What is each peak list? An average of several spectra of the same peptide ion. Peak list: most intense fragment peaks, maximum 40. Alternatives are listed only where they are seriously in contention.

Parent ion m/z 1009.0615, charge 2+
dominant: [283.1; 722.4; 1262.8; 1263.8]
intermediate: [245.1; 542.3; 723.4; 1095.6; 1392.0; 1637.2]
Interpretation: YFAPFEPAQIQALIPLAK
Conf.: low, 60%
Matched peaks: 283.1 a2+; 1262.8 y12+; 1392.0 y13+

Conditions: The sample was taken from Escherichia coli. The spectra were recorded with HCD fragmentation. Low-resolution MS/MS; allow 0.5 m/z on fragment masses.